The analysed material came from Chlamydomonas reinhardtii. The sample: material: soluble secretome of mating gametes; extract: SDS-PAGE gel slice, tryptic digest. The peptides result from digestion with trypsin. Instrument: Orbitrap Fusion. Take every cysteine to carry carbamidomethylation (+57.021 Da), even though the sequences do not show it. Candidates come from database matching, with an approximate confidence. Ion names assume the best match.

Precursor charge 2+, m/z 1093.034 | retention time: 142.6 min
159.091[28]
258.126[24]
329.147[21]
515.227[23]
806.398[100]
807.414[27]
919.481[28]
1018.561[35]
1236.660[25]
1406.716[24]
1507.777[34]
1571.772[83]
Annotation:
159.09,imm W
258.13,b2+
329.15,int AADA
515.23,b5+
806.40,y7+
919.48,y8+
1018.56,y9+
1236.66,y11+
1507.78,y14-CH4SO+
1571.77,y14+
Peptide call: WAADAVTSM[+15.9949]FAVLGSSELWK
Assignment confidence: probable
PTMs: oxidation on M9 | Elemental formula: C100H149N23O30S | Theoretical neutral mass: 2184.0561 Da | Share of listed intensity explained: 89% | Bond coverage: 7 of 19 | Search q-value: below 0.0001 | Residues the ladder does not order: W1-A2, A3-A5, T7-M9, F10-A11, G14-K20